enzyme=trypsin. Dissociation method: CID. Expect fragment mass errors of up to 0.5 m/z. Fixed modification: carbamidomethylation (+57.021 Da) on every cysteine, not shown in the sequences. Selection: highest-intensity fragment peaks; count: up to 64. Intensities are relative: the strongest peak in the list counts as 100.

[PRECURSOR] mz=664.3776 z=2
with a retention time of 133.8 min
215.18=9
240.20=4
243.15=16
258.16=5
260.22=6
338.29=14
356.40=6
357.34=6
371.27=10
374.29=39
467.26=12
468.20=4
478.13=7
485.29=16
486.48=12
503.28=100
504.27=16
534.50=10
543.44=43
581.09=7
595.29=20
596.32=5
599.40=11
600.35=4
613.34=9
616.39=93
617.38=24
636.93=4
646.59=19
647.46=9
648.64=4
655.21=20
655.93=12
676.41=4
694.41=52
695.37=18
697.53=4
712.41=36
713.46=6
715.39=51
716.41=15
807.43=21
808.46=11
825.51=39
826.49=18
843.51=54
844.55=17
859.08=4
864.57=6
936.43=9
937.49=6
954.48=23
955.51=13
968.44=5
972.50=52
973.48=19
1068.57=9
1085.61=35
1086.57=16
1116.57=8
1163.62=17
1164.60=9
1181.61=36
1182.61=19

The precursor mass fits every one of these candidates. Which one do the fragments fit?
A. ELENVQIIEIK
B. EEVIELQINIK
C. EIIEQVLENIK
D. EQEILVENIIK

Answer C: EIIEQVLENIK.

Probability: 0.99
Annotation: y4 at 503.28, y5 at 616.39, y7 at 843.51, b6-18 at 694.41, y8 at 972.50, y6 at 715.39, y9^2 at 543.44, y3 at 374.29, b7 at 825.51, b6 at 712.41, b10 at 1181.61, y9 at 1085.61, y5 iso1 at 617.38, b8 at 954.48, b7-18 at 807.43, precursor-18^2 at 655.21, b5-18 at 595.29, y8 iso1 at 973.48, b10 iso1 at 1182.61, y7 iso1 at 844.55, b10-18 at 1163.62, y9 iso1 at 1086.57, b2 at 243.15, b4 at 485.29, y4 iso1 at 504.27, y6 iso1 at 716.41, b3-18 at 338.29, b4-18 at 467.26, y9-18^2 at 534.50, b5 at 613.34, b9 at 1068.57, a2 at 215.18, b8-18 at 936.43, b6 iso1 at 713.46, y2 at 260.22, y3-17 at 357.34, y6-18 at 697.53